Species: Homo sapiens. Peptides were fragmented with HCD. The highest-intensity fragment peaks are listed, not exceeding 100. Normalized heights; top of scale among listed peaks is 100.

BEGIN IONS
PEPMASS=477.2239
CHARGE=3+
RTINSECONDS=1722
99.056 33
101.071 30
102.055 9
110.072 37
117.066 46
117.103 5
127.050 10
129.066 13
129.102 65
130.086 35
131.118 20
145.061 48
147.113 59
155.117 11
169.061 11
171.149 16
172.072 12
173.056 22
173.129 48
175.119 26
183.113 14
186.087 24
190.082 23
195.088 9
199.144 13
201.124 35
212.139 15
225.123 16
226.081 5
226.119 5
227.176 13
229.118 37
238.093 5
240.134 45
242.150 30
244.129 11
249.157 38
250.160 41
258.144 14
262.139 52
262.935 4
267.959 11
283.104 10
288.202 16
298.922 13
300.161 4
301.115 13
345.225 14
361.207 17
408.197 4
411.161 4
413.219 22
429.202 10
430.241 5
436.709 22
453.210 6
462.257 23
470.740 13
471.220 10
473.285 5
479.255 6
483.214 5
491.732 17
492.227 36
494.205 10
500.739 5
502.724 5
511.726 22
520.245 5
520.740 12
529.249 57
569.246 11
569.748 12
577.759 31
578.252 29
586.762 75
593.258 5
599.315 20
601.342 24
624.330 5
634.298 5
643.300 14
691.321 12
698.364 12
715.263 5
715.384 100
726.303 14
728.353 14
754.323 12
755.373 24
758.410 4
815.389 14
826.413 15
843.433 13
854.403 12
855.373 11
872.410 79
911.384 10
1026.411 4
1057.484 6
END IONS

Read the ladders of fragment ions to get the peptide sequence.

The neutral mass is 1428.650 Da for the 3+ precursor at m/z 477.2239.

Start at 19.018 (water plus a proton) and follow the y series from the C-terminus:
y1 147.113: +128.095 = K
y2 262.139: +115.026 = D
y3 361.207: +99.068 = V
y4 462.257: +101.050 = T
y5 599.315: +137.058 = H
y6 728.353: +129.038 = E
y7 815.389: +87.036 = S
y8 872.410: +57.021 = G
y10 1057.484: +185.074 = a gap that could be A + N, or G + Q
Interval from the last y ion to the full peptide (MH+): 372.17 = a mass that would fit W + W

Starting from a proton (1.007), the b series reads from the N-terminus:
b2 145.061: +144.054 = a gap that could be G + S
b3 258.144: +113.083 = L/I

Given the precursor mass, the b ion at 258.144 and the y ion at 1057.484 break bonds that are 115.04 apart: D

Together the steps give [144.054]LD[185.074]GSEHTVDK, with each open stretch written as its mass. L stands for leucine or isoleucine, which have the same mass.

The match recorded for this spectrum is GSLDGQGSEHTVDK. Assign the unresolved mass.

144.054: GS, 144.053 by calculation
185.074: GQ, 185.080 by calculation
Total: 1428.648 Da calculated, 1428.650 Da from the precursor.

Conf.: very strong
Ions assigned: y8 = 872.410; y11^2 = 586.762; y1-H2O = 129.102; y1 = 147.113; y10^2 = 529.249; y2 = 262.139; b2 = 145.061; int. SL-CO = 173.129; a2 = 117.066; b3-H2O = 240.134; imm(H) = 110.072; int. LD = 229.118; y9-NH3^2 = 492.227; y1-NH3 = 130.086; int. SL = 201.124; y11-H2O^2 = 577.759; imm(Q) = 101.071; y11-NH3^2 = 578.252; int. GQ = 186.087; y4 = 462.257; y8^2 = 436.709; int. DG = 173.056; y5 = 599.315; y3 = 361.207; y9-H2O^2 = 491.732; y12^2 = 643.300; y7 = 815.389; b3 = 258.144; y6 = 728.353; int. SL-H2O = 183.113; int. DGQ = 301.115; y10-NH3^2 = 520.740; y8-H2O = 854.403; y2-H2O = 244.129; precursor-H2O^3 = 471.220; b2-H2O = 127.050; y12^3 = 429.202; imm(E) = 102.055; y10 = 1057.484; int. HTVD = 453.210; y9^2 = 500.739; y12-H2O^2 = 634.298; y10-H2O^2 = 520.245; int. GSEH = 411.161; y5^2 = 300.161; y7^2 = 408.197